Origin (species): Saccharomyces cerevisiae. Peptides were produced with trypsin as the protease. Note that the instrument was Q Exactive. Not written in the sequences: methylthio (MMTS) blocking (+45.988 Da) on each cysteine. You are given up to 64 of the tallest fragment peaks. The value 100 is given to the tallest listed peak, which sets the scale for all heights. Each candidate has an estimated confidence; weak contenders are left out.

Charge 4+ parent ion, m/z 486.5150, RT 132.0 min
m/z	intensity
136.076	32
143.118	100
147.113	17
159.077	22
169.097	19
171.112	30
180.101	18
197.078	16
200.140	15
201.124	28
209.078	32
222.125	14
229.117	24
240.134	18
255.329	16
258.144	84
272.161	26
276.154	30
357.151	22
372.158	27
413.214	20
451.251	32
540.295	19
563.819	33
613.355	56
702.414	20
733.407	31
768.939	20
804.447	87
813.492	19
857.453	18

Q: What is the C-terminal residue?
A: Lysine, i.e. K.

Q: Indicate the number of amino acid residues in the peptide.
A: It contains 17 residues.

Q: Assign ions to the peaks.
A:
mz,ion
258.144,y2-H2O
613.355,y10²⁺
563.819,y9²⁺
276.154,y2
272.161,b3
159.077,b2
413.214,y3
857.453,y7
147.113,y1

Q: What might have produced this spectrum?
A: TGLADLM[Oxidation]VLRPSIFHEK
Assignment confidence: 0.99

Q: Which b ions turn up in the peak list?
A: b2 and b3.

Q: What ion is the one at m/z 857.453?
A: Peak m/z 857.453 -> y7: the last 7 residues (PSIFHEK), charge 1+.

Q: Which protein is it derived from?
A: Glucose-signaling factor 2 (GSF2, Q04697), residues 37 to 53.

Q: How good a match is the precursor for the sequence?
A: Calc. m/z 486.5159, error -1.9 ppm.